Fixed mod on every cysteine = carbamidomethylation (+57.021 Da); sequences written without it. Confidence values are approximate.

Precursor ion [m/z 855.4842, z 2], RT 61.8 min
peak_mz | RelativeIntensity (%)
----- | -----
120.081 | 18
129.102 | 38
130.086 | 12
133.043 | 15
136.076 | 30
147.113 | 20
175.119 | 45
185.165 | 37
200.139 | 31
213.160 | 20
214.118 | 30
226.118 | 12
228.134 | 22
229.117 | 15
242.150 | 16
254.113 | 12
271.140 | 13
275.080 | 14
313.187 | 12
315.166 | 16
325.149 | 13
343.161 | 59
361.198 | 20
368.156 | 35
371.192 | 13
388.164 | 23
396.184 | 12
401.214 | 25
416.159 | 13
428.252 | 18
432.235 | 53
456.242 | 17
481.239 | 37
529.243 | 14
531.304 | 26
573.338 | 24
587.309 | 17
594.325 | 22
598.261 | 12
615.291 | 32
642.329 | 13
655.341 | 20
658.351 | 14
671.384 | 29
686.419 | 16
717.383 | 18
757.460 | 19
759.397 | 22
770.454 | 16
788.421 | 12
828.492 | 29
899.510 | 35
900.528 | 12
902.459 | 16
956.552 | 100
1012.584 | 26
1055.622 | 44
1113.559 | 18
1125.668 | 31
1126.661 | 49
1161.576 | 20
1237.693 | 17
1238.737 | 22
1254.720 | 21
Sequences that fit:
#1 GGVEIQAVGAAALNQAIK [0.99]
Molecular formula: C74H128N22O24 | Calculated mass: 1708.9472 Da | Intensity explained: 41% | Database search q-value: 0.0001 | Precursor neutral mass: 1708.954 Da
Fragment annotation: y(10) at 956.552 | b(4) at 343.161 | y(12) at 1126.661 | y(11) at 1055.622 | y(1)-H2O at 129.102 | b(3) at 214.118 | y(8) at 828.492 | y(5) at 573.338 | int(AVG) at 228.134 | y(13) at 1254.720 | y(1) at 147.113 | b(7) at 655.341 | y(7) at 757.460 | a(5) at 428.252 | b(5) at 456.242 | y(13)-NH3 at 1237.693 | a(4) at 315.166 | y(6) at 686.419 | b(4)-H2O at 325.149 | int(GAAA) at 271.140 | int(EIQ) at 371.192 | y(1)-NH3 at 130.086 | int(IQA) at 313.187

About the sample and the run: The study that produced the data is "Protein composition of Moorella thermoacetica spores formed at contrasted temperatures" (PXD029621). The material is from Moorella thermoacetica ATCC 39073. Sample conditions: strain: ATCC 39073; material: spores; treatment: sporulation at 55 °C; medium: meat liver agar; extract: total spore protein extract. Digestion protease: trypsin. Acquired on Exactive Plus with HCD.